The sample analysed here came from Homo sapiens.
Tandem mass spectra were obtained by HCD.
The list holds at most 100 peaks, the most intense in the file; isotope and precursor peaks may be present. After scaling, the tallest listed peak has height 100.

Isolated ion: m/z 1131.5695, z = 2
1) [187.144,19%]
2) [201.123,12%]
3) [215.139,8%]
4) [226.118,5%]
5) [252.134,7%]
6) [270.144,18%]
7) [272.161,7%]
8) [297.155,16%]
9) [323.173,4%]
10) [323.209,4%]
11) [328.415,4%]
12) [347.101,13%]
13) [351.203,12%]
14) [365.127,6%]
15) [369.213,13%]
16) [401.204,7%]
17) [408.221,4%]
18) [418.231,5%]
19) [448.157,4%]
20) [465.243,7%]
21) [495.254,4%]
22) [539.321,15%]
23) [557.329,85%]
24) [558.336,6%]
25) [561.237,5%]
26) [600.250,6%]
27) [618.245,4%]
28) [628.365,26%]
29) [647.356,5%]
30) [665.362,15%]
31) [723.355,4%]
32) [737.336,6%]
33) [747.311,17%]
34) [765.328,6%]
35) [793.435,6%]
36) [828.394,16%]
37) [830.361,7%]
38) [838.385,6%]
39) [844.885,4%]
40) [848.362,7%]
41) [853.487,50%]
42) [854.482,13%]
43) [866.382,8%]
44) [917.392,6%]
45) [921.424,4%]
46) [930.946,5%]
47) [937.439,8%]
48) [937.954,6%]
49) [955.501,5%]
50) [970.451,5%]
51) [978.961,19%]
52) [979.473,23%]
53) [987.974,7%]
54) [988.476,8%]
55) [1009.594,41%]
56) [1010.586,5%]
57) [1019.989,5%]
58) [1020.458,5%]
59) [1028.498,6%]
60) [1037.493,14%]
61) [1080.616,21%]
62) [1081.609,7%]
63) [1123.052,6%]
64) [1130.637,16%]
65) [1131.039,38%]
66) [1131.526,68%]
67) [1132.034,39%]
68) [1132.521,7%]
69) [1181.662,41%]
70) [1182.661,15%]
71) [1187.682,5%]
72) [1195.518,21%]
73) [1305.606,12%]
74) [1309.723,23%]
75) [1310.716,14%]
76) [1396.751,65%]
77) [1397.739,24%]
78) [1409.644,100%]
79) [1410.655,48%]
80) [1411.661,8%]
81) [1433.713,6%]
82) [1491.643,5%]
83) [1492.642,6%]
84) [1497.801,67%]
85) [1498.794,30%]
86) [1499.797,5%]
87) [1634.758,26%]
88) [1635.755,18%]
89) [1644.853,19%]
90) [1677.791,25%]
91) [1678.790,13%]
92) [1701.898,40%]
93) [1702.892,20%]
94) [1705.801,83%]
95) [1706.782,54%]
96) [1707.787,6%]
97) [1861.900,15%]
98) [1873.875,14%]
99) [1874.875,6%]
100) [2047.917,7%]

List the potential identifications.
* TLGEC(cam)GFTSQTARPQAPATVGL	very strong, 99%

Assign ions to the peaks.
1409.644 b13, 557.329 y6, 1705.801 b16, 1497.801 y15, 1396.751 y14, 853.487 y9, 1410.655 b13 iso1, 1009.594 y10, 1181.662 y12, 1701.898 y17, 1498.794 y15 iso1, 1634.758 b15, 628.365 y7, 1677.791 a16, 1309.723 y13, 1080.616 y11, 1702.892 y17 iso1, 187.144 a2, 1644.853 y16, 978.961 b19-H2O(2+), 270.144 int. PAT, 1635.755 b15 iso1, 747.311 b7-H2O, 297.155 int. PQA, 539.321 y6-H2O, 1861.900 y18, 1182.661 y12 iso1, 1310.716 y13 iso1, 1037.493 b20(2+), 1873.875 b18, 1678.790 a16 iso1, 369.213 int. PATV, 347.101 int. GEC(cam), 201.123 int. TV, 866.382 b8, 988.476 b19(2+) iso1, 937.439 b18(2+), 215.139 b2, 1411.661 b13 iso2, 465.243 int. PQAPA, 848.362 b8-H2O, 401.204 b4, 252.134 int. PAT-H2O, 987.974 b19(2+), 272.161 b3, 558.336 y6 iso1, 1028.498 b20-H2O(2+), 600.250 b6-H2O, 1123.052 prec-NH3(2+), 365.127 int. C(cam)GF, 765.328 b7, 1874.875 b18 iso1, 1499.797 y15 iso2, 226.118 int. PQ, 561.237 b5, 618.245 b6, 844.885 b16-NH3(2+)

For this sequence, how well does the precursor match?
theoretical_mz=1131.5628; error=+5.9 ppm.

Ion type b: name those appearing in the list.
b2, b3, b4, b5, b6, b7, b8, b13, b15, b16, b18, b19 and b20.

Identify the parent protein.
Elongin-B (ELOB, Q15370), residues 56 to 77.